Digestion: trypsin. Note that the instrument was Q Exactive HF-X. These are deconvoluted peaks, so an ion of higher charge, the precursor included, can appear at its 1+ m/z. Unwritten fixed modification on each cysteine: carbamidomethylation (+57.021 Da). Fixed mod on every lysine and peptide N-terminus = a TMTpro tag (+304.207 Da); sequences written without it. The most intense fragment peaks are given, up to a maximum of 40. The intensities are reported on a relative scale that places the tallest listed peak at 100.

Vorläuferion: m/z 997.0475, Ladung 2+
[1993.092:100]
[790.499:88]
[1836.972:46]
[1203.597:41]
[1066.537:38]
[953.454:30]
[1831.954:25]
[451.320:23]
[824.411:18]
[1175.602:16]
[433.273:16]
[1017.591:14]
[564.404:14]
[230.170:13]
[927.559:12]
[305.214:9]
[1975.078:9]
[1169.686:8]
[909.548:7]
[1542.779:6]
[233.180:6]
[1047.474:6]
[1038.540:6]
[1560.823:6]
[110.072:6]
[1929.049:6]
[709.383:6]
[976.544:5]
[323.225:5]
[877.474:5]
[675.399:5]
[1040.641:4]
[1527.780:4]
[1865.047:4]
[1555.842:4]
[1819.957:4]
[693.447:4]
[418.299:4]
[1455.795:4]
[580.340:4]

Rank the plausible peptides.
QFEDELHPELK (prob. 99%)

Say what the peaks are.
110.072	immonium H
305.214	tag ion
433.273	b1
451.320	y1
564.404	y2
580.340	b2
693.447	y3
709.383	b3
790.499	y4
824.411	b4
909.548	y5-H2O
927.559	y5
953.454	b5
1038.540	a6
1040.641	y6
1066.537	b6
1169.686	y7
1175.602	a7
1203.597	b7
1542.779	b10
1560.823	y10
1993.092	parent

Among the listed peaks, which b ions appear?
b1, b2, b3, b4, b5, b6, b7 and b10.